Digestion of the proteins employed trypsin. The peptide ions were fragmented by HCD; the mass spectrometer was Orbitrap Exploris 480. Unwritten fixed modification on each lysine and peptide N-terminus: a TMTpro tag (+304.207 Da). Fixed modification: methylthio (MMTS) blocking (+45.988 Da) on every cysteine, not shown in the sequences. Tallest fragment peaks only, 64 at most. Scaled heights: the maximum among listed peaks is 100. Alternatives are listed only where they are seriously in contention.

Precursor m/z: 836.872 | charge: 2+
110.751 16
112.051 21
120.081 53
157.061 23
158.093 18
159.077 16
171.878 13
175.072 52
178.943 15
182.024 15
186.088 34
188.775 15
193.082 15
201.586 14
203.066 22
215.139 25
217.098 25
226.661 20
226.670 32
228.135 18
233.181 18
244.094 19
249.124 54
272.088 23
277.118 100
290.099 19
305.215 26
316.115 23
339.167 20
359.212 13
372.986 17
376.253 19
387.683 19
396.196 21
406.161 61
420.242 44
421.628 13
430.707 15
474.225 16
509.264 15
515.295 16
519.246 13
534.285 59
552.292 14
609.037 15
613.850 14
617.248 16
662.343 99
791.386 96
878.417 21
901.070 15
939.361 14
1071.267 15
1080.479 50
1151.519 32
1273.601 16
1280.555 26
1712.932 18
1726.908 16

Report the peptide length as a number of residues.
A total of 13 residues.

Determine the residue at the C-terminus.
Serine, symbol S.

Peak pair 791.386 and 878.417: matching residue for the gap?
The two peaks differ by 87.031; this matches serine (S), residue mass 87.032.

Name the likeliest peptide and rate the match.
DNQESSDAELSSS
Estimated probability: 0.99

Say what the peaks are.
m/z 175.072: y_2-H2O
m/z 193.082: y_2
m/z 272.088: internal-SSD-H2O
m/z 290.099: internal-SSD
m/z 305.215: intact tag
m/z 316.115: internal-DAE
m/z 420.242: b_1
m/z 534.285: b_2
m/z 662.343: b_3
m/z 791.386: b_4
m/z 878.417: b_5
m/z 1080.479: b_7
m/z 1151.519: b_8
m/z 1280.555: b_9

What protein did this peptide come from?
Chromosome alignment-maintaining phosphoprotein 1 (CHAMP1, Q96JM3), residues 622 to 634.

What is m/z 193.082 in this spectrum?
Peak at m/z 193.082, assigned y_2: the last 2 residues (SS), charge 1+.

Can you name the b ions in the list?
b1, b2, b3, b4, b5, b7, b8 and b9.

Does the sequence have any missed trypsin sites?
Count: 0.